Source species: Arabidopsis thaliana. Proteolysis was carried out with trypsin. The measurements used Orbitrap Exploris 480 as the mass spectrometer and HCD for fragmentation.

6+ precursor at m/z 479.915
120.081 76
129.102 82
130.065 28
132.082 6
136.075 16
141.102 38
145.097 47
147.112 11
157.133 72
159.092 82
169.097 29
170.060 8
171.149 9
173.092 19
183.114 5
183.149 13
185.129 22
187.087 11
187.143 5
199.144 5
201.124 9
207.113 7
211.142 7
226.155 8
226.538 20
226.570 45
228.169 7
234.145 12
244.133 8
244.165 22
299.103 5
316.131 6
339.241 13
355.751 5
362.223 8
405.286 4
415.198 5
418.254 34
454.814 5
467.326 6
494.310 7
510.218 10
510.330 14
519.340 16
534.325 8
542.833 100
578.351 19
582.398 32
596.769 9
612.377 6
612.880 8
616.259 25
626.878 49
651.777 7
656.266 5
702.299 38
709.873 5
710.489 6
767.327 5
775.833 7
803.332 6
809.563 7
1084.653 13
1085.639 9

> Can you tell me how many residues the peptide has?
Peptide length = 25 residues.

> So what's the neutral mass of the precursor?
Neutral mass = 6 × (m/z − 1.00728) = 2873.446 Da.

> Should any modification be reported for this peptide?
No, none to report.

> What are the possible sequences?
TAAYGHFGRDDPDFTWEVVKPLKPK
Est. probability: 0.99

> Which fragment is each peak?
147.112 y1
244.165 y2
582.398 y5
710.489 y6
355.751 y6 2+
809.563 y7
405.286 y7 2+
454.814 y8 2+
519.340 y9 2+
612.377 y10 2+
173.092 b2
244.133 b3
702.299 b13 2+
775.833 b14 2+
129.102 y1-H2O
226.155 y2-H2O
510.330 y9-H2O 2+
767.327 b14-NH3 2+
145.097 a2
339.241 int. KPL
415.198 int. WEV
120.081 immonium F
136.075 immonium Y
159.092 immonium W
612.880 y10 2+ isotope